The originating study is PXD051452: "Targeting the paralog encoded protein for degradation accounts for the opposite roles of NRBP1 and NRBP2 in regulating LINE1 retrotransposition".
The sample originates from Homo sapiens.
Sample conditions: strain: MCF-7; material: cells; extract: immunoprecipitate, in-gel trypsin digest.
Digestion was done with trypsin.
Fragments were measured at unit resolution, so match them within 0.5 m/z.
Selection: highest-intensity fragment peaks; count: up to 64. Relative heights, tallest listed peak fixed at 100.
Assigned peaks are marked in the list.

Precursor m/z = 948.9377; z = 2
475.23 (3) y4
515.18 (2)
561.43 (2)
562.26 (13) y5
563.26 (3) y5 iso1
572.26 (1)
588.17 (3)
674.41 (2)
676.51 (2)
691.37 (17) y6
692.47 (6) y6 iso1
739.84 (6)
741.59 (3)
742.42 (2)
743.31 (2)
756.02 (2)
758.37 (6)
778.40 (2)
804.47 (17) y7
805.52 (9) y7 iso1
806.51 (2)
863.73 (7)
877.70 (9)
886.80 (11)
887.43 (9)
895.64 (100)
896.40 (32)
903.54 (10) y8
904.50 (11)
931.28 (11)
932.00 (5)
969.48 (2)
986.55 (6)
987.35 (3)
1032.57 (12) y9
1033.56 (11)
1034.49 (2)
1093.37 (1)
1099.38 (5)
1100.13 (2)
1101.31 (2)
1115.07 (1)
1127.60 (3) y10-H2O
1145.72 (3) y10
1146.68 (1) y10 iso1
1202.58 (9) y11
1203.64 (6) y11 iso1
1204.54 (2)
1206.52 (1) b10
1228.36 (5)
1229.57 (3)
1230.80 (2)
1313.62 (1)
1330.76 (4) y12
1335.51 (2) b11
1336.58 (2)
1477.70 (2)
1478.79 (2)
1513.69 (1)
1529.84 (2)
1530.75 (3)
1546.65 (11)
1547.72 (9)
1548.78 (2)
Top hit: NEC[Carbamidomethyl]M[Dioxidation]QGLEVIESTNLK
Match confidence: 85%
Elemental formula: C76H129N21O31S2
Precursor error: +0.2 ppm
Backbone bonds with an ion: 9 of 15
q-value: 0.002
Source protein: Transformation/transcription domain-associated protein (TRRAP, Q9Y4A5)
Species: Homo sapiens
Measured neutral mass: 1895.861 Da
Residues whose order the peaks leave open: N1-M4, T13-K16